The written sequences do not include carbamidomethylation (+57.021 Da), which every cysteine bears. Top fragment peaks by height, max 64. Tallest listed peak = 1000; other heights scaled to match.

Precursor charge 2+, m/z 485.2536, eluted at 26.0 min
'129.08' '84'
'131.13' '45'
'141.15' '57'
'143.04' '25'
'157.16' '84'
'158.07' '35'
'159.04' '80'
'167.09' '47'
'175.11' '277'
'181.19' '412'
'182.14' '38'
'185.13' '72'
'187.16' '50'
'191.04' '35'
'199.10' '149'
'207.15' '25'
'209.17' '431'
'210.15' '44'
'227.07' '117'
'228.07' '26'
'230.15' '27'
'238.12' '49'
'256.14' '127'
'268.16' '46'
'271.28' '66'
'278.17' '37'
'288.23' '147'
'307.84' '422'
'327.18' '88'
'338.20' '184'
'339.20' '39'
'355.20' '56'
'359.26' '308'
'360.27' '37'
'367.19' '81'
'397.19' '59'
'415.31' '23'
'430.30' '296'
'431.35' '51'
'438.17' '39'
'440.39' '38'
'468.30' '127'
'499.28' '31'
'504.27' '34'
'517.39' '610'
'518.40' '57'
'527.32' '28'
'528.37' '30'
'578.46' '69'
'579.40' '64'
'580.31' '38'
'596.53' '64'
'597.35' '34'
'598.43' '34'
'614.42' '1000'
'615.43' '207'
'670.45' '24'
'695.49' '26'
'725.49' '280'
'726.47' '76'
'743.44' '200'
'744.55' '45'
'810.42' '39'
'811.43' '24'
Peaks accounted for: 175.11 is y1 +R; 288.23 is y2 +I; 359.26 is y3 +A; 430.30 is y4 +A; 517.39 is y5 +S; 614.42 is y6 +P; 307.84 is y6++; 743.44 is y7 +E; 227.07 is b2 +EP; 157.16 is y1-H2O; 271.28 is y2-NH3; 499.28 is y5-H2O; 725.49 is y7-H2O; 209.17 is b2-H2O; 338.20 is b3-H2O; 199.10 is a2; 360.27 is y3 13C; 431.35 is y4 13C; 518.40 is y5 13C; 615.43 is y6 13C; 744.55 is y7 13C
Candidate: EPEPSAAIR
Probability correct: 0.99
PTMs: none | Formula: C41H68N12O15 | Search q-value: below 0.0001 | Source protein: Uncharacterized oxidoreductase MSMEG_1603/MSMEI_1564 (MSMEG_1603, A0QSU4) | Taxon: Mycolicibacterium smegmatis | Neutral mass: 968.493 Da

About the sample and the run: Sample source (organism): Mycolicibacterium smegmatis. Sample conditions: material: whole cells; medium: Middlebrook 7H9; time: mid-exponential phase (OD600 0.8); genotype: wild type. Digestion enzyme: trypsin. The measurements were made on Orbitrap Fusion. Fragments were measured at unit resolution, so match them within 0.5 m/z.